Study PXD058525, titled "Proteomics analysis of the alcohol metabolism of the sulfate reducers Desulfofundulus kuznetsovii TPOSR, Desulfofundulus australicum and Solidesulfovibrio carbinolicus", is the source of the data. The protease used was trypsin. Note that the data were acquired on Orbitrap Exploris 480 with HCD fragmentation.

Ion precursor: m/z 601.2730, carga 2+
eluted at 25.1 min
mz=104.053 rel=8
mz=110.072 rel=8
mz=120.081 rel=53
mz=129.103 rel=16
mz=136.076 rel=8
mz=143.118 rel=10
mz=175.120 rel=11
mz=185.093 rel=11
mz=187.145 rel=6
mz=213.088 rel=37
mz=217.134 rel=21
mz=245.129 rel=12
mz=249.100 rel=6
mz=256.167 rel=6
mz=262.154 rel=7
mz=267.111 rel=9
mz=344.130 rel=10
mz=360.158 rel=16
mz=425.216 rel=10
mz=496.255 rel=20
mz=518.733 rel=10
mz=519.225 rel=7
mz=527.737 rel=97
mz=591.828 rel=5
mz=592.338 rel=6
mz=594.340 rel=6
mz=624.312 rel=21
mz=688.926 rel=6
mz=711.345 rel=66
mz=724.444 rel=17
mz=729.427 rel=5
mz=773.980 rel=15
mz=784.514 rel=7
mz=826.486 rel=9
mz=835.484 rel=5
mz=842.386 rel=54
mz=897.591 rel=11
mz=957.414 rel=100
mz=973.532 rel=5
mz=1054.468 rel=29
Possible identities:
1. FPDMSQAYSR [99%]
Mods: none | Elemental formula: C52H76N14O17S | Precursor error: +6.7 ppm | Explained intensity: 80% | Bond coverage: 9 of 9 | Measured neutral mass: 1200.531 Da | Stretches of unproven order: none
Peaks accounted for:
104.053  immonium M
120.081  immonium F
136.076  immonium Y
175.120  y1
185.093  PD-CO internal
213.088  PD internal
217.134  a2
245.129  b2
262.154  y2
344.130  PDM internal
360.158  b3
425.216  y3
496.255  y4
518.733  y9-H2O++
519.225  y9-NH3++
527.737  y9++
624.312  y5
711.345  y6
842.386  y7
957.414  y8
1054.468  y9